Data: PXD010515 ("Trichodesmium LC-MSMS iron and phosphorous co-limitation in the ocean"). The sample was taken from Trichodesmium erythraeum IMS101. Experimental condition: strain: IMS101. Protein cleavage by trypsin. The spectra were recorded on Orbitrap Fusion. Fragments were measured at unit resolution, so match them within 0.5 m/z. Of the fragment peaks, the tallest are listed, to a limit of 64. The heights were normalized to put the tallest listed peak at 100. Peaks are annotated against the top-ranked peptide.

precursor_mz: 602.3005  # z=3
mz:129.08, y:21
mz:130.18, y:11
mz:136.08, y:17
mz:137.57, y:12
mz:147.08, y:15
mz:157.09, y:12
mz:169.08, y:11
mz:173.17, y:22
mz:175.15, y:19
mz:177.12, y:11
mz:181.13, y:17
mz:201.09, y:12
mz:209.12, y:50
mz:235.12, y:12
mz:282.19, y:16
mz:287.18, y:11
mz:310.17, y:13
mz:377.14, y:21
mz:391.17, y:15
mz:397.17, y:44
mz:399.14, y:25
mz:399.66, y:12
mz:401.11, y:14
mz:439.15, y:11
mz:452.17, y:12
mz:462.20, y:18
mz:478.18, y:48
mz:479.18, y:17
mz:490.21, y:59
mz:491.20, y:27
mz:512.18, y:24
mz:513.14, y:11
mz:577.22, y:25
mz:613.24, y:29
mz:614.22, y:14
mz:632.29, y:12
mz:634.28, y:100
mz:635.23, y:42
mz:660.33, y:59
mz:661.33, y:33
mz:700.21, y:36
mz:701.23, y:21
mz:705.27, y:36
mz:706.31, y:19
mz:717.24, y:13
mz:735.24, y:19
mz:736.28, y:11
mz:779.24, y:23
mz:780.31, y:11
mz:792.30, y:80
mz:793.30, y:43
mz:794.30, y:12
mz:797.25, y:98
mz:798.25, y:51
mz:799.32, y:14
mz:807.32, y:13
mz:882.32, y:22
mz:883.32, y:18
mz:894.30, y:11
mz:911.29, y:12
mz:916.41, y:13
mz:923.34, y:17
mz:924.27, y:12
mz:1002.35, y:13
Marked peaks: y1 at 147.08; y2 at 310.17; y3 at 397.17; y4 at 512.18; y5 at 613.24; y6 at 700.21; y7 at 797.25; y7++ at 399.14; y8 at 911.29; b2 at 209.12; b4 at 377.14; b5 at 490.21; b7 at 660.33; b8 at 807.32; b14++ at 705.27; y1-H2O at 129.08; a2 at 181.13; a5 at 462.20; a7 at 632.29; y8-NH3 or b9 at 894.30; imm. Y at 136.08; y5 M+1 at 614.22; b7 M+1 at 661.33; y6 M+1 at 701.23; y7 M+1 at 798.25
Best match: HAPAILGFSNPSTN[Deamidated]SYK
ID confidence: high
Alternatives: none found
Monoisotopic mass: 1803.8792 Da
Mass error: +0.3 ppm
Backbone bonds with an ion: 13 of 16